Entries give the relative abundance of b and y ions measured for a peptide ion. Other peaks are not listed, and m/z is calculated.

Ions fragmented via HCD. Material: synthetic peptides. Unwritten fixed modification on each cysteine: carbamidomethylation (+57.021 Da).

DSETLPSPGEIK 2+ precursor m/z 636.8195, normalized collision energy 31
147.113 2 y1
203.066 7 b2
260.197 4 y2
332.109 6 b3
364.203 3 y7++
433.157 13 b4
543.314 35 y5
546.241 2 b5
630.346 7 y6
727.398 100 y7
840.483 12 y8
941.530 11 y9
1070.573 2 y10

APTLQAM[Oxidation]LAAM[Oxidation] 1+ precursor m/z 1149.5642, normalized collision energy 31
166.053 13 y1
237.090 20 y2
270.145 21 b3
308.127 22 y3
383.229 22 b4
421.212 11 y4
511.287 100 b5
568.247 15 y5
582.325 63 b6
639.284 14 y6
729.360 68 b7
842.444 64 b8
913.481 42 b9
984.518 22 b10

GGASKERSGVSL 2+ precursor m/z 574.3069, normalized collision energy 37
115.050 14 b2
132.102 39 y1
186.087 39 b3
219.134 97 y2
273.119 14 b4
343.683 4 b7++
387.199 4 b8++
401.214 4 b5
415.709 23 b9++
438.251 17 y8++
465.244 32 b10++
481.767 23 y9++
508.760 31 b11++
517.285 13 y10++
530.257 8 b6
545.796 16 y11++
618.357 38 y6
686.358 10 b7
747.400 100 y7
773.390 6 b8
830.411 29 b9
875.495 64 y8
929.480 42 b10
962.527 68 y9
1016.512 10 b11
1033.564 9 y10

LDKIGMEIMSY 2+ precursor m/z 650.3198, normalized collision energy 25
182.081 54 y1
229.118 7 b2
269.113 100 y2
357.213 8 b3
394.205 2 b7++
400.154 24 y3
450.747 7 b8++
470.297 15 b4
513.238 3 y4
516.267 4 b9++
527.319 5 b5
559.783 10 b10++
642.280 4 y5
658.359 10 b6
787.402 25 b7
830.342 4 y7
900.486 56 b8
943.426 6 y8
1031.526 56 b9
1071.521 13 y9
1118.558 23 b10
1186.548 12 y10

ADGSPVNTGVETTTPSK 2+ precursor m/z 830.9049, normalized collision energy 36
147.113 16 y1
187.071 27 b2
234.145 20 y2
244.093 21 b3
331.125 6 b4
331.198 100 y3
432.245 19 y4
527.246 9 b6
533.293 12 y5
634.341 19 y6
665.846 6 y13++
763.383 18 y7
862.452 7 y8
919.473 23 y9
1020.521 17 y10
1134.564 35 y11
1233.632 7 y12
1330.685 12 y13

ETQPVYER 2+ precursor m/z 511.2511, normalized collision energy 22
175.119 3 y1
231.098 3 b2
304.162 9 y2
332.177 23 y5++
359.156 5 b3
396.206 6 y6++
446.730 1 y7++
467.225 22 y3
566.293 4 y4
663.346 100 y5
791.405 7 y6

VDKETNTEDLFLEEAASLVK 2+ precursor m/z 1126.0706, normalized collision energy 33
147.113 33 y1
215.103 9 b2
246.181 48 y2
343.198 37 b3
359.265 26 y3
446.297 63 y4
472.240 100 b4
517.334 45 y5
573.288 46 b5
588.372 57 y6
646.804 2 b11++
687.331 27 b6
717.414 40 y7
767.867 11 b13++
788.378 12 b7
832.388 16 b14++
846.457 59 y8
867.907 8 b15++
903.426 2 b16++
917.421 15 b8
959.541 58 y9
1019.023 37 y18++
1032.448 28 b9
1076.536 9 y19++
1106.609 64 y10
1145.532 20 b10
1219.693 32 y11
1292.600 17 b11
1334.720 39 y12
1405.685 9 b12
1463.763 28 y13
1534.727 6 b13
1564.810 21 y14
1678.853 14 y15
1779.901 15 y16
1908.944 3 y17

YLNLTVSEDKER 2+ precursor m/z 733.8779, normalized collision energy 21
175.119 13 y1
277.155 22 b2
304.162 4 y2
391.198 57 b3
432.257 22 y3
482.241 2 y8++
504.282 21 b4
538.783 6 y9++
547.283 10 y4
595.804 100 y10++
605.329 14 b5
652.346 20 y11++
676.326 11 y5
704.398 8 b6
763.358 68 y6
791.430 2 b7
862.427 49 y7
963.474 71 y8
1035.499 7 b9
1076.558 20 y9
1190.601 24 y10
1292.637 7 b11

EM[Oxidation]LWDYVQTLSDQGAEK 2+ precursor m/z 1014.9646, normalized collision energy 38
147.113 13 y1
276.155 13 y2
277.085 100 b2
347.193 12 y3
390.169 32 b3
404.214 43 y4
532.273 41 y5
576.249 4 b4
647.299 24 y6
691.276 2 b5
734.332 47 y7
847.416 24 y8
854.339 2 b6
948.463 30 y9
1076.522 13 y10
1175.590 11 y11
1338.654 5 y12
1453.681 5 y13

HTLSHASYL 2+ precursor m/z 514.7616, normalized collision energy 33
132.102 8 y1
239.114 23 b2
288.648 87 b5++
295.165 31 y2
324.167 60 b6++
367.683 100 b7++
439.230 13 b4
449.214 13 b8++
576.289 16 b5
647.326 9 b6
734.358 18 b7
891.457 9 y8